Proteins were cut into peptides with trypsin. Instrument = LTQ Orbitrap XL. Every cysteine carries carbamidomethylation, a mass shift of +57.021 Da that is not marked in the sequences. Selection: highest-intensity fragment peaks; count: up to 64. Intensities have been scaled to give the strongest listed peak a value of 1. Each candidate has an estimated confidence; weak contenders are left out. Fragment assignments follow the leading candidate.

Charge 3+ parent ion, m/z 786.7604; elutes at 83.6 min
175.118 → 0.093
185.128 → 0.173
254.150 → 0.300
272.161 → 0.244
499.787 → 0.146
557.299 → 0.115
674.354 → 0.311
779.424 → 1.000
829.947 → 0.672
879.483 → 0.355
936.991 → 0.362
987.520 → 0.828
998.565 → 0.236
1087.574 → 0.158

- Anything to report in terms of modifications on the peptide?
  Yes; deamidation on N13.

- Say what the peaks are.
  y1: 175.118
y8: 998.565
y8(2+): 499.787
y9(2+): 557.299
y11(2+): 674.354
y13(2+): 779.424
y14(2+): 829.947
y15(2+): 879.483
y16(2+): 936.991
y17(2+): 987.520
y19(2+): 1087.574
b2: 185.128
b3: 272.161
b3-18: 254.150

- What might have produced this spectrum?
  IASITDVTPIPHN[Deamidated]GCRPPKKR, probability 0.98

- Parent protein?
  Small ribosomal subunit protein uS11 (rpsK, P59374), residues 107 to 127.